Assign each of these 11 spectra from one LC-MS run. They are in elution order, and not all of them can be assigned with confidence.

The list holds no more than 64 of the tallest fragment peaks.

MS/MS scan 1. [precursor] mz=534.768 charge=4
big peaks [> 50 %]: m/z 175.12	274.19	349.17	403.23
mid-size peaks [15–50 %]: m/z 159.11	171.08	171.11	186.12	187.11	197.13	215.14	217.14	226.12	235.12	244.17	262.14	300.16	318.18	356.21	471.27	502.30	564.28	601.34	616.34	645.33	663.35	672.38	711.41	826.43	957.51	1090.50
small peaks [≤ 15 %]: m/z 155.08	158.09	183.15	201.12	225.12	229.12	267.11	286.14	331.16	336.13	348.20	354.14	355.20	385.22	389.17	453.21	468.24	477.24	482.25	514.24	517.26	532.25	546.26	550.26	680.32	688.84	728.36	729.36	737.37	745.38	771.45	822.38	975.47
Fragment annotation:
ion	m/z
y1-NH3+	158.09
y1+	175.12
a2+	183.15
y2+	274.19
y5-NH3++	300.16
b3+	348.20
int. VPTG	355.20
y3-H2O+	385.22
y3+	403.23
int. HESV	453.21
b4+	477.24
y4+	502.30
b5-H2O+	546.26
int. PHESV	550.26
b5+	564.28
y5+	616.34
b6-H2O+	645.33
b6+	663.35
y12-NH3++	680.32
y12++	688.84
y6-NH3+	728.36
y13++	737.37
y6+	745.38
y8+	975.47
y9+	1090.50
Rank 1: LPHESVPTGKDETENVEVR
Estimated confidence: 0.99

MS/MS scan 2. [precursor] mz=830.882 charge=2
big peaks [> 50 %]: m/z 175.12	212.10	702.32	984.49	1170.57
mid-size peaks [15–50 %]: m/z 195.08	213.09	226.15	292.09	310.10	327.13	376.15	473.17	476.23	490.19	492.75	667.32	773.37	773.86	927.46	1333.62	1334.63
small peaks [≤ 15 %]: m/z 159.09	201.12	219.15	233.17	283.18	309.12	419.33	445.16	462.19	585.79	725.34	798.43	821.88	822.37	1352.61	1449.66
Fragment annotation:
ion	m/z
Imm-W	159.09
y1+	175.12
b2-NH3+	195.08
b2+	212.10
int. PD	213.09
int. PK	226.15
int. GPK	283.18
b3-H2O+	309.12
b3-NH3+	310.10
b3+	327.13
int. PDY	376.15
a4+	462.19
b4-NH3+	473.17
y3+	476.23
b4+	490.19
y8++	492.75
y9++	585.79
y10++	667.32
y5+	702.32
y12++	773.37
parent-NH3++	821.88
y7+	927.46
y8+	984.49
y9+	1170.57
y10+	1333.62
y10+ iso1	1334.63
b11-H2O+	1352.61
Rank 1: NPDYWGPKPEWDR selected as M+1
Estimated confidence: 0.99

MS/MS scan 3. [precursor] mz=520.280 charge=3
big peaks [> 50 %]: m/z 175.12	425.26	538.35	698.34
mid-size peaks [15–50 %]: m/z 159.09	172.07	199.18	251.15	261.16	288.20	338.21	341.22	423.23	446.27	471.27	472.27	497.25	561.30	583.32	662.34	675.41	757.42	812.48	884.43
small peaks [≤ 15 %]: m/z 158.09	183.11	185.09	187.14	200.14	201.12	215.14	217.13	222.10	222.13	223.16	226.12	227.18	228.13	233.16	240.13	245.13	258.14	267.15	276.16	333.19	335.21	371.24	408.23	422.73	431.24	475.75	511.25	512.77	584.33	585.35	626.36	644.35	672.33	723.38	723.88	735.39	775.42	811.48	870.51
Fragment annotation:
ion	m/z
y1-NH3+	158.09
Imm-W	159.09
y1+	175.12
a2+	187.14
b2+	215.14
int. HL-CO	223.16
int. HL	251.15
y2+	288.20
y5++	338.21
b3+	371.24
y3-NH3+	408.23
y6-NH3++	422.73
y3+	425.26
y6++	431.24
b8++	511.25
y4+	538.35
b5+	583.32
y5+	675.41
b6+	698.34
y11++	723.38
y11++ iso1	723.88
b7+	884.43
Rank 1: ITRPDDWHLHLR
Estimated confidence: 0.99

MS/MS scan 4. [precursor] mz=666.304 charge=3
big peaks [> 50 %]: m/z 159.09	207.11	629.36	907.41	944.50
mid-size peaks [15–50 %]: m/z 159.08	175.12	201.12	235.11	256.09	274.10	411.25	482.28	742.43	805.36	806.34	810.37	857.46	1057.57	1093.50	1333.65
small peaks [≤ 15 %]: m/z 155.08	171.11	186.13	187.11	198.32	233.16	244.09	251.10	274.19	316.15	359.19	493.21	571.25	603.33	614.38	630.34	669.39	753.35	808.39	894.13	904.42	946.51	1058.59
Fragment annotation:
ion	m/z
Imm-W	159.09
y1+	175.12
b4-H2O++	235.11
int. ADG	244.09
y6+	753.35
b7+	805.36
y7+	810.37
b8+	904.42
y8+	907.41
y9+	1093.50
Rank 1: K[+57.0215]DADGNFVWPGFGENMR
Estimated confidence: 0.35

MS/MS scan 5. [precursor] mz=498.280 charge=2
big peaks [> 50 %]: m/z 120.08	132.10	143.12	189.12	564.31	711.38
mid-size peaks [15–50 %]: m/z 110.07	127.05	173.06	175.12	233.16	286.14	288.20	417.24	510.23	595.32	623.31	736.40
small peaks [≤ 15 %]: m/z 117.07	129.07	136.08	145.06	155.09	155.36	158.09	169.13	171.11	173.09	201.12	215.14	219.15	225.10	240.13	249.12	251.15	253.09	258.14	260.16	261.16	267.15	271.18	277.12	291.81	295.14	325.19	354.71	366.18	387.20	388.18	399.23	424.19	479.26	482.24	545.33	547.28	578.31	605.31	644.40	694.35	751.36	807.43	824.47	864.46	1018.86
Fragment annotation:
ion	m/z
Imm-H	110.07
a2+	117.07
b2-H2O+	127.05
y1+	132.10
b2+	145.06
y2-H2O+	171.11
y2+	189.12
b3-H2O+	240.13
b3+	258.14
y3+	260.16
int. IDH	366.18
y8-H2O++	417.24
int. IDHI	479.26
a5+	482.24
b5+	510.23
a6+	595.32
b6-H2O+	605.31
b6+	623.31
b7+	736.40
b8+	807.43
b9+	864.46
Rank 1: GSIDHILAGL
Estimated confidence: 0.99

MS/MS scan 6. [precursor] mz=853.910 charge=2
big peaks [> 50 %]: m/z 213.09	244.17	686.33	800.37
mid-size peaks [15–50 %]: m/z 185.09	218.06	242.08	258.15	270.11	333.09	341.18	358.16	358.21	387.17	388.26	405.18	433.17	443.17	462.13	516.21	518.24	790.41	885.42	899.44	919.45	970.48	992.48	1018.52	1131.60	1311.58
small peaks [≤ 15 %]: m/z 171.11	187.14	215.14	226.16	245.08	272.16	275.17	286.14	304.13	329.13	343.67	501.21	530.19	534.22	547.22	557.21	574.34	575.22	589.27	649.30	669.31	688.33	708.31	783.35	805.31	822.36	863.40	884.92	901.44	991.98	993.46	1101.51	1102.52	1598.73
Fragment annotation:
ion	m/z
b2+	218.06
y2-NH3+	258.15
y2+	275.17
b3+	333.09
int. DEL	358.16
y3+	388.26
b4+	462.13
y4+	574.34
b5+	575.22
y6+	790.41
y7-H2O+	901.44
y7+	919.45
y8+	1018.52
y9+	1131.60
Rank 1: GC[+57.0215]DELLVESEWLQK selected as M+1
Estimated confidence: 0.99

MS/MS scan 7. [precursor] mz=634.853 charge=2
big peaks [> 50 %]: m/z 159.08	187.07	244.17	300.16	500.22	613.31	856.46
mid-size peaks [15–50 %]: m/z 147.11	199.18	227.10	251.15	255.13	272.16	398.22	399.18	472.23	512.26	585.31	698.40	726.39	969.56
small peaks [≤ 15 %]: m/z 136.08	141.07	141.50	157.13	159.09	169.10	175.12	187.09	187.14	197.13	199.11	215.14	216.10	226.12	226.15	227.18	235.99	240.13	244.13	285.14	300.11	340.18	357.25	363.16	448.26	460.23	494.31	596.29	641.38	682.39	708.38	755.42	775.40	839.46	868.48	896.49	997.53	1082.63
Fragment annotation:
ion	m/z
y1+	147.11
a2+	159.08
b2+	187.07
int. IT-CO	187.14
int. IT-H2O	197.13
int. LI-CO	199.18
int. IT	215.14
int. TN	216.10
y2-H2O+	226.15
int. LI	227.18
y2+	244.17
int. HL	251.15
a3+	272.16
int. FH	285.14
b3+	300.16
y3+	357.25
int. TNF	363.16
int. FHL	398.22
int. NFH	399.18
y4+	494.31
int. TNFH	500.22
int. NFHL	512.26
y5+	641.38
y6+	755.42
b7+	775.40
y7+	856.46
y8+	969.56
y9+	1082.63
Rank 1: DALITNFHLPK
Estimated confidence: 0.99

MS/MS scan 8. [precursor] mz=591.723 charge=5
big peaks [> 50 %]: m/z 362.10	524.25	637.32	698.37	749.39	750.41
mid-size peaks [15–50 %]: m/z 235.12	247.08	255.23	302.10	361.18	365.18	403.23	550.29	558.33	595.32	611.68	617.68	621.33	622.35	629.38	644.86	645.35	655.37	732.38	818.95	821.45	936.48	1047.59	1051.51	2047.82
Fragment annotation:
ion	m/z
y3+	403.23
y4+	550.29
b10++	595.32
y5+	621.33
b11++	644.86
b17+++	655.37
b18+++	698.37
y6-NH3+	732.38
y6+	749.39
Rank 1: RGEYLGK[+57.0215]TVQVIPHITNEIQAFVER
Estimated confidence: 0.35

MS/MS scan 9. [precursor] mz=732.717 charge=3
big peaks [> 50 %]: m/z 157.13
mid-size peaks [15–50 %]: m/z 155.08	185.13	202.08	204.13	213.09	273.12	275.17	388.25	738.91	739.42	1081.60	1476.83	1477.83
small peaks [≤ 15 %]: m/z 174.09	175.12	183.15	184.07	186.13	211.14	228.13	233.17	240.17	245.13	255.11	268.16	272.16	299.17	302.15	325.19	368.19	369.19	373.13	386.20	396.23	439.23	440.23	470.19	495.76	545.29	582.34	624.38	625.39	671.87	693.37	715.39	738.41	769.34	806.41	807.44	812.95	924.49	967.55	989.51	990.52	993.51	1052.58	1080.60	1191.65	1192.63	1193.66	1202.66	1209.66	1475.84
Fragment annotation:
ion	m/z
a2+	183.15
b2+	211.14
y5+	582.34
y12++	715.39
y14++	807.44
y8+	924.49
y17++	993.51
y9+	1052.58
Rank 1: LPDEQIADVYKNEVHANIK
Estimated confidence: 0.75

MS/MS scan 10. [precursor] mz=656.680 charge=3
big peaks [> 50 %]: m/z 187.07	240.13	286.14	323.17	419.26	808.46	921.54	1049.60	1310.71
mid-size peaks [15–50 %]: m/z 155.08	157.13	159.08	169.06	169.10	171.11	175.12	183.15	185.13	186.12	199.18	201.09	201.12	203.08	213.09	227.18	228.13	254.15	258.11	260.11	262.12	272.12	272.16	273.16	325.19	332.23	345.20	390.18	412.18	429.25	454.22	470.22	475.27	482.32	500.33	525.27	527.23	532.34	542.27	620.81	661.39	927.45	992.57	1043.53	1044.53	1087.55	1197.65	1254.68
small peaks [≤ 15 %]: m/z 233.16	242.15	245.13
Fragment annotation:
ion	m/z
a2+	159.08
b2-H2O+	169.06
b2+	187.07
int. GIG	228.13
int. AGI	242.15
int. MAG	260.11
int. GGF	262.12
b3+	286.14
y2+	332.23
y3+	419.26
b6-H2O+	527.23
y4+	532.34
y5+	661.39
y6+	808.46
y7+	921.54
y8+	992.57
y9+	1049.60
y12+	1310.71
Rank 1: EGVMAGIGGFGALFELSK[+57.0215]K
Estimated confidence: 0.55
Also possible: EGVMAGIGGFGALFELSKK[+57.0215] (0.20)

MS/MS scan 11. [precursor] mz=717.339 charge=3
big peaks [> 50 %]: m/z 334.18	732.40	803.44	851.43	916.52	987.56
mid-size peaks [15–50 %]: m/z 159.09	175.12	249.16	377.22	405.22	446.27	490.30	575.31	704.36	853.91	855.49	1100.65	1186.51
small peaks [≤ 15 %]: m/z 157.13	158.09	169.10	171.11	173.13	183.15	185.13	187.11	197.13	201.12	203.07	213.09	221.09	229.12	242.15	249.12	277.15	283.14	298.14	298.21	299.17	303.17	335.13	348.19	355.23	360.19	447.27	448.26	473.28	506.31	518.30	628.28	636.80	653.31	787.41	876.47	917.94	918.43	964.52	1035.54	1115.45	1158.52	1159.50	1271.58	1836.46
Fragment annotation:
ion	m/z
y1-NH3+	158.09
y1+	175.12
b2+	203.07
b3-H2O+	298.14
y4+	446.27
y5+	575.31
y6+	704.36
y7+	851.43
y15++	853.91
y16++	917.94
y16++ iso1	918.43
y8+	964.52
y9+	1035.54
b10+	1115.45
b11+	1186.51
Rank 1: SDLQTNESFAALFEESIAR plus a sodium ion in place of a proton (+21.982 Da), site not determined
Estimated confidence: 0.90

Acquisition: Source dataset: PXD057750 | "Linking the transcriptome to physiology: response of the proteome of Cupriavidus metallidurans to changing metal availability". Material from Cupriavidus metallidurans CH34 was analysed. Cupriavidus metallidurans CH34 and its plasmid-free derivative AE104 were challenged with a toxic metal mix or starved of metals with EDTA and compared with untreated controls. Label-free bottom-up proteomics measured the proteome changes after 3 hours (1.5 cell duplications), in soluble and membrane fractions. The sample: medium: Tris-buffered mineral salt medium with sodium gluconate. For digestion, trypsin was used. These are HCD spectra acquired on Orbitrap Exploris 480.